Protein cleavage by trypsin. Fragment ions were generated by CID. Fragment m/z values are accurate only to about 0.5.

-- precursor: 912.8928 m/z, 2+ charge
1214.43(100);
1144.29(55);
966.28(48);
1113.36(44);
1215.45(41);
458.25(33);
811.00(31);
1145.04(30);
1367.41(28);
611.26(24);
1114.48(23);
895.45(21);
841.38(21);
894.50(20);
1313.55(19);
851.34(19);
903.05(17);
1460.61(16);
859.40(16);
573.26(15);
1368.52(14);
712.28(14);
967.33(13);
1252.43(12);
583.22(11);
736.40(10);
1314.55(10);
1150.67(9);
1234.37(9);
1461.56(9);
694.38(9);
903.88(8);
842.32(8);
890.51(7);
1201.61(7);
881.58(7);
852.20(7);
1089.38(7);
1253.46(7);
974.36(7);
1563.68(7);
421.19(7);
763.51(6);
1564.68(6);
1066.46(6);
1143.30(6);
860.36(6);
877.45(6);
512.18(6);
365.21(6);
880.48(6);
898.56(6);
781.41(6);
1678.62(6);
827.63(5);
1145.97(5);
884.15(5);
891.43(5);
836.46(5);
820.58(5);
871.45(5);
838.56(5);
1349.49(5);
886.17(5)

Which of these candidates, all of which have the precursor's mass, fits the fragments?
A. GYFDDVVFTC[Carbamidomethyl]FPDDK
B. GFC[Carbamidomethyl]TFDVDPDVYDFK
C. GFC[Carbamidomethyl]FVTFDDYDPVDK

Candidate C, GFC[Carbamidomethyl]FVTFDDYDPVDK. In terms of matched b and y ions, the counts are 4 for A, 7 for B and 22 for C.

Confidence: very strong, 99%
Fragment matches: 1214.43 is y10 | 966.28 is y8 | 1113.36 is y9 | 1215.45 is y10 M+1 | 458.25 is y4 | 811.00 is y13²⁺ | 1367.41 is b11 | 611.26 is b5 | 1114.48 is y9 M+1 | 841.38 is b7-H2O | 1313.55 is y11 | 851.34 is y7 | 1460.61 is y12 | 859.40 is b7 | 573.26 is y5 | 1368.52 is b11 M+1 | 712.28 is b6 | 967.33 is y8 M+1 | 1252.43 is b10 | 583.22 is a5 | 736.40 is y6 | 1314.55 is y11 M+1 | 1234.37 is b10-H2O | 1461.56 is y12 M+1 | 694.38 is b6-H2O | 842.32 is b7-H2O M+1 | 852.20 is y7 M+1 | 1089.38 is b9 | 1253.46 is b10 M+1 | 974.36 is b8 | 1563.68 is b13 | 1564.68 is b13 M+1 | 860.36 is b7 M+1 | 512.18 is b4 | 365.21 is b3 | 1678.62 is b14 | 1349.49 is b11-H2O